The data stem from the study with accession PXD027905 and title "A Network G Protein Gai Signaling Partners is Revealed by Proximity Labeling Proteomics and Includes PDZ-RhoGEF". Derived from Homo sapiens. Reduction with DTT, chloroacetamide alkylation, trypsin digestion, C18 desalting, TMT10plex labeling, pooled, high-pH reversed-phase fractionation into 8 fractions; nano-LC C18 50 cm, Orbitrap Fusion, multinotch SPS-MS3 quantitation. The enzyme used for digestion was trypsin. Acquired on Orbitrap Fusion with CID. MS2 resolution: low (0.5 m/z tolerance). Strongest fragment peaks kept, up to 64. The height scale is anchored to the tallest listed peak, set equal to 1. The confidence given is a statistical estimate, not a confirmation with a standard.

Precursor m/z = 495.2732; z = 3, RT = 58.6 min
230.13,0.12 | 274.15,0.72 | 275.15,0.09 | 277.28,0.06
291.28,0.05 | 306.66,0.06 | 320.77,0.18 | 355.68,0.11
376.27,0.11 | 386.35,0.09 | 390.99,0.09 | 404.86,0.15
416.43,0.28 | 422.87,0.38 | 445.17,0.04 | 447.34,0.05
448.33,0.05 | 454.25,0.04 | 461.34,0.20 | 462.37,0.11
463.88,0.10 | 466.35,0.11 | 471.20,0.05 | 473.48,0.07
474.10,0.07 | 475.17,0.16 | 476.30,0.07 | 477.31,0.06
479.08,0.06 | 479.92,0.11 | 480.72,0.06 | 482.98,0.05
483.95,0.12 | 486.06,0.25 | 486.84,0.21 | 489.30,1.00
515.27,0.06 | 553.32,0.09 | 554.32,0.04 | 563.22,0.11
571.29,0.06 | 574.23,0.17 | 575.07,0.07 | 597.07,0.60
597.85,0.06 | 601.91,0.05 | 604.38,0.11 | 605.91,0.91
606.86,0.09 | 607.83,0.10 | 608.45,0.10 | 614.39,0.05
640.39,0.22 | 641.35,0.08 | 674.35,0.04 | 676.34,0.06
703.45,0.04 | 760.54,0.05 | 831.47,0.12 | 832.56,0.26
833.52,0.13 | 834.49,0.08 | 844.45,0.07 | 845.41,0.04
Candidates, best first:
1. (tmt)-VSHSPALSSDVR [near certain, 99%]
Modifications: a TMT 6/10/11-plex tag on the N-terminus
Monoisotopic mass: 1482.7993 Da
Precursor error: -1.1 ppm
Backbone bonds with an ion: 6 of 11
Protein: AT-rich interactive domain-containing protein 2 (ARID2, Q68CP9)
Precursor neutral mass: 1482.798 Da
Ions assigned: 274.15 y2, 320.77 b4²⁺, 404.86 b6²⁺, 416.43 b2, 422.87 y8²⁺, 461.34 b7²⁺, 466.35 y9²⁺, 489.30 precursor-H2O³⁺, 553.32 b3, 563.22 y5, 597.07 b10-H2O²⁺, 605.91 b10²⁺, 640.39 b4, 641.35 b4+i, 676.34 y6, 844.45 y8, 845.41 y8+i